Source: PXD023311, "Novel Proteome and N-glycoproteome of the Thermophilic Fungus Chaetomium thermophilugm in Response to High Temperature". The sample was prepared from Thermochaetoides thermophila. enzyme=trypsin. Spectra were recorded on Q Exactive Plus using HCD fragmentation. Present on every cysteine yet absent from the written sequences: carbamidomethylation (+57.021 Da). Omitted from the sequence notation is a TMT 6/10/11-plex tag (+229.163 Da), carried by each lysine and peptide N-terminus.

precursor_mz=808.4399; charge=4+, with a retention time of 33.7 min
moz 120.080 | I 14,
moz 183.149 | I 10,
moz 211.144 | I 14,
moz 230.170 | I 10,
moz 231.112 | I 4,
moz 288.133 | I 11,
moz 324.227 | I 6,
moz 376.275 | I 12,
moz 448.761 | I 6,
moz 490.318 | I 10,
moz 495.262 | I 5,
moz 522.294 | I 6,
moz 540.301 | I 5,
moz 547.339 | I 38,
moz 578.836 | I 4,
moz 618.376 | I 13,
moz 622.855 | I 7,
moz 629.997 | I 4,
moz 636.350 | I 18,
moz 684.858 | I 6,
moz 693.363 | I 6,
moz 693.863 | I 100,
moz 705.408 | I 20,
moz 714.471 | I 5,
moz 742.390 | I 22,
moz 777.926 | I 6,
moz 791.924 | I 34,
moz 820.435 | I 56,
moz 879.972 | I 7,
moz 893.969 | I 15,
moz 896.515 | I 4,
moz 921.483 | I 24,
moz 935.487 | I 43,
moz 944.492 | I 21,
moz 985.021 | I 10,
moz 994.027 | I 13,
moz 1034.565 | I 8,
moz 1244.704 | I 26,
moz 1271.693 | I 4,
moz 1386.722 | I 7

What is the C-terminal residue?
Lysine (K)

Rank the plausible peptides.
RLPANDFLDDPVGFTVPLLTDSAGNK
Confidence: 99%
Alternatives: none in contention

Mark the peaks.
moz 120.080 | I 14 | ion imm. F,
moz 183.149 | I 10 | ion int(LP-CO),
moz 211.144 | I 14 | ion int(LP),
moz 230.170 | I 10 | ion tag ion,
moz 231.112 | I 4 | ion n/a,
moz 288.133 | I 11 | ion n/a,
moz 324.227 | I 6 | ion int(PLL),
moz 376.275 | I 12 | ion y1,
moz 448.761 | I 6 | ion b6++,
moz 490.318 | I 10 | ion y2,
moz 495.262 | I 5 | ion n/a,
moz 522.294 | I 6 | ion b7++,
moz 540.301 | I 5 | ion int(PLLTD),
moz 547.339 | I 38 | ion y3,
moz 578.836 | I 4 | ion b8++,
moz 618.376 | I 13 | ion y4,
moz 622.855 | I 7 | ion y10++,
moz 629.997 | I 4 | ion n/a,
moz 636.350 | I 18 | ion b9++,
moz 684.858 | I 6 | ion b10-H2O++,
moz 693.363 | I 6 | ion n/a,
moz 693.863 | I 100 | ion b10++,
moz 705.408 | I 20 | ion y5,
moz 714.471 | I 5 | ion n/a,
moz 742.390 | I 22 | ion b11++,
moz 777.926 | I 6 | ion n/a,
moz 791.924 | I 34 | ion b12++,
moz 820.435 | I 56 | ion y6,
moz 879.972 | I 7 | ion n/a,
moz 893.969 | I 15 | ion b14++,
moz 896.515 | I 4 | ion b6,
moz 921.483 | I 24 | ion y7,
moz 935.487 | I 43 | ion b15-H2O++,
moz 944.492 | I 21 | ion b15++,
moz 985.021 | I 10 | ion b16-H2O++,
moz 994.027 | I 13 | ion b16++,
moz 1034.565 | I 8 | ion y8,
moz 1244.704 | I 26 | ion y10,
moz 1271.693 | I 4 | ion b9,
moz 1386.722 | I 7 | ion b10